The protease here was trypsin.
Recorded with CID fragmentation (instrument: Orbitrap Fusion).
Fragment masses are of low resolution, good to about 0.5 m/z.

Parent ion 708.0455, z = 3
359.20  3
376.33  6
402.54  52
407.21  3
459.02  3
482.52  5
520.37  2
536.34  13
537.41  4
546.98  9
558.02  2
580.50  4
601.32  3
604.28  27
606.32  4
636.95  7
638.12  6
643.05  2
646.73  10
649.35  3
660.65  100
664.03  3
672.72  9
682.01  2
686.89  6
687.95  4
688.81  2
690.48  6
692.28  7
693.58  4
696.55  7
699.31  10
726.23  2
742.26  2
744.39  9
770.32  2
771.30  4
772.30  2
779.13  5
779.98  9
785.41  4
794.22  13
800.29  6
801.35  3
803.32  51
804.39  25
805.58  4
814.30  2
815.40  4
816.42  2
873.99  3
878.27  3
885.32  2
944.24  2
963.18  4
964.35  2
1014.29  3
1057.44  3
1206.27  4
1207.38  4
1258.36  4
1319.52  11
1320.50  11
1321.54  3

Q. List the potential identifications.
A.
1) [TMT6plex]-QAEEIYENIPGLC[Carbamidomethyl]K[TMT6plex] (prob. 0.99)

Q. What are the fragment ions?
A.
660.65 → b_9^2
402.54 → y_5^2
803.32 → y_5
604.28 → b_8^2
804.39 → y_5 M+1
536.34 → y_2
794.22 → b_12^2
1320.50 → b_9 M+1
1319.52 → b_9
546.98 → b_7^2
376.33 → y_1
800.29 → b_5
537.41 → y_2 M+1
649.35 → y_3
801.35 → b_5 M+1

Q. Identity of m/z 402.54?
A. m/z 402.54: y_5^2, the last 5 residues (PGLCK), charge 2+.